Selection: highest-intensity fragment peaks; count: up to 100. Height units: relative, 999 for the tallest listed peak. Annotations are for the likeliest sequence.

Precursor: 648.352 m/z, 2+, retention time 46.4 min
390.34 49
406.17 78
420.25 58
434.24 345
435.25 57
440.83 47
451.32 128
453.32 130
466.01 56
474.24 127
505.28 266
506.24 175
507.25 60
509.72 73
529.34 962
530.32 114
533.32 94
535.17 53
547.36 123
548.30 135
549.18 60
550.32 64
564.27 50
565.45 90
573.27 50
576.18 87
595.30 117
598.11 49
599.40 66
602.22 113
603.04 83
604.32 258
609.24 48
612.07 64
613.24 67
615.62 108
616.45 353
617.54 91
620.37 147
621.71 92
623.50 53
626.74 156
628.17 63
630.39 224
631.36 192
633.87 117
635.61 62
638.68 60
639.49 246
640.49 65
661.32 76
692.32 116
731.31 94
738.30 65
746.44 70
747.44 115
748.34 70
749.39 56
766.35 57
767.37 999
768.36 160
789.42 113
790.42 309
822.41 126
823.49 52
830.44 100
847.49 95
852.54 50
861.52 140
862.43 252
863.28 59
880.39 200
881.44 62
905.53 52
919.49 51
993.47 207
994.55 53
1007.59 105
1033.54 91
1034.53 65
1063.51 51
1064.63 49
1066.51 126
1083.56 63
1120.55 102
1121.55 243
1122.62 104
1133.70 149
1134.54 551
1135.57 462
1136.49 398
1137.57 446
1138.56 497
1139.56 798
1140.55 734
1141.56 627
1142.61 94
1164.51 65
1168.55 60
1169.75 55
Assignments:
529.34: y4
731.31: y6 +SD
434.24: b1 +(tmtpro)-E
767.37: b4 +MSD
880.39: b5 +I
993.47: b6 +I
1121.55: b7 +Q
547.36: b2-H2O
406.17: a1
862.43: y7 or b5-H2O
639.49: precursor-H2O++
435.25: b1 13C
530.32: y4 13C
768.36: b4 13C
881.44: b5 13C
994.55: b6 13C
1122.62: b7 13C
Assignment: (tmtpro)-EMSDIIQR
Match confidence: confident
Alternatives: none in contention
Formula: C48[13C]7H95N13[15N]2O18S
Monoisotopic mass: 1294.6876 Da
Intensity explained: 27%

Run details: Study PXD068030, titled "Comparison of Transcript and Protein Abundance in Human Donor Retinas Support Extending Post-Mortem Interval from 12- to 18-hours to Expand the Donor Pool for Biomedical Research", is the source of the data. The biological material was derived from Homo sapiens. Experimental condition: material: retina (macular punch inferior to fovea); mixed in multiplex: post-mortem interval 12 h and 18 h, 7 donors; fraction: high pH fraction 20% acetonitrile. The proteins had been digested by trypsin. The measurements used Orbitrap Eclipse as the mass spectrometer and CID for fragmentation. Fragment tolerance: 0.5 m/z.